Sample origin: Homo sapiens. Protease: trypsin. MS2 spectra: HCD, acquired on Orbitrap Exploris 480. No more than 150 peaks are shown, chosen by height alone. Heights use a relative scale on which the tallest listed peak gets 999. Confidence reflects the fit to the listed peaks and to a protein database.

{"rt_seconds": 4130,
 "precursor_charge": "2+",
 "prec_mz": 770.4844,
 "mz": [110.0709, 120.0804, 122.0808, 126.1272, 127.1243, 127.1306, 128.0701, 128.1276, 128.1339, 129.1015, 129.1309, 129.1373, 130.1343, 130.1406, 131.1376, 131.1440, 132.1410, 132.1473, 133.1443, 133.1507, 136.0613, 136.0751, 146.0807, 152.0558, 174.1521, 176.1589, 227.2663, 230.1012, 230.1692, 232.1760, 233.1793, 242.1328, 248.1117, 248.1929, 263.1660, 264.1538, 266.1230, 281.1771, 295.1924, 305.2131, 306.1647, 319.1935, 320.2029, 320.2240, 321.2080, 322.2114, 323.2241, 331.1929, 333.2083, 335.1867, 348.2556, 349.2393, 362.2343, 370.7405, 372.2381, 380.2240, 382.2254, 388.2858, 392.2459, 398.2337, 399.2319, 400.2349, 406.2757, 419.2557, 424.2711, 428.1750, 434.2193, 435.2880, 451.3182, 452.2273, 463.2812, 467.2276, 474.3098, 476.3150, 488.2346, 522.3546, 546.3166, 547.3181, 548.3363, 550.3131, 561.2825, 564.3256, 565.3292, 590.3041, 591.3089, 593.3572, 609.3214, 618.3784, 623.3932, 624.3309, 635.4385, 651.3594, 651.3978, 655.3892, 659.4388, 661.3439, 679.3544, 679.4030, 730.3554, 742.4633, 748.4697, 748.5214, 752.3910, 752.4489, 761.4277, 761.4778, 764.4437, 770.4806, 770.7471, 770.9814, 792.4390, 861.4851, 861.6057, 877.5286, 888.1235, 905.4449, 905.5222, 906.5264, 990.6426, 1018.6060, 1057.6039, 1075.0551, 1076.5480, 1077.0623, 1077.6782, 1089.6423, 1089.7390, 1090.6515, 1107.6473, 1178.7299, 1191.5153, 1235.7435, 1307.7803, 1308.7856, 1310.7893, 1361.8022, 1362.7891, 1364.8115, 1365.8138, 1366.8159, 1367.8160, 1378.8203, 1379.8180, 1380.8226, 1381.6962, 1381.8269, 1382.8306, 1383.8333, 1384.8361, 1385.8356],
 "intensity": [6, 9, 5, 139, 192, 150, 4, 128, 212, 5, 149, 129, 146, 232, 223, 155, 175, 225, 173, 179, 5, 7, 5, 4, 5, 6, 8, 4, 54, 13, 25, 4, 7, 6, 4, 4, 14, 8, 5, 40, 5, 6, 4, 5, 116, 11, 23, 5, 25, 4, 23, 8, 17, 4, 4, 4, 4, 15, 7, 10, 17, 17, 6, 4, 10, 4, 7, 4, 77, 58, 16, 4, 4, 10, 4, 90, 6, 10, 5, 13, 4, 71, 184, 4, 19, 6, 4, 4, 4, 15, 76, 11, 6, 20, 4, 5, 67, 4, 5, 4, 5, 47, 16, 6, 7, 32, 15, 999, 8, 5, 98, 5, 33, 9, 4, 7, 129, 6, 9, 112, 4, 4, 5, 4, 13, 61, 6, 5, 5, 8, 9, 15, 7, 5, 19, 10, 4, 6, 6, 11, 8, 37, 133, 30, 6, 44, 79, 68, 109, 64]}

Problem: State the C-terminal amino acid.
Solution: It is lysine (K).

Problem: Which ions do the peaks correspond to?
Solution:
m/z 126.1272: reporter ion
m/z 127.1243: reporter ion
m/z 127.1306: reporter ion
m/z 128.1276: reporter ion
m/z 128.1339: reporter ion
m/z 129.1309: reporter ion
m/z 129.1373: reporter ion
m/z 130.1343: reporter ion
m/z 130.1406: reporter ion
m/z 131.1376: reporter ion
m/z 131.1440: reporter ion
m/z 132.1410: reporter ion
m/z 132.1473: reporter ion
m/z 133.1443: reporter ion
m/z 133.1507: reporter ion
m/z 305.2131: whole tag
m/z 362.2343: b(1)
m/z 435.2880: a(2)
m/z 451.3182: y(1)
m/z 463.2812: b(2)
m/z 522.3546: y(2)
m/z 550.3131: b(3)
m/z 635.4385: y(3)
m/z 651.3594: a(4)
m/z 661.3439: b(4)-H2O
m/z 679.3544: b(4)
m/z 748.5214: y(4)
m/z 761.4778: parent-H2O^2+
m/z 764.4437: a(5)
m/z 770.4806: parent^2+
m/z 770.9814: parent^2+ isotope
m/z 792.4390: b(5)
m/z 861.6057: y(5)
m/z 877.5286: a(6)
m/z 905.5222: b(6)
m/z 906.5264: b(6) isotope
m/z 990.6426: y(6)
m/z 1018.6060: b(7)
m/z 1077.6782: y(7)
m/z 1089.6423: b(8)
m/z 1090.6515: b(8) isotope
m/z 1178.7299: y(8)

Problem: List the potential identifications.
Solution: [+304.2071]-GTSELLLAK[+304.2071] - 0.99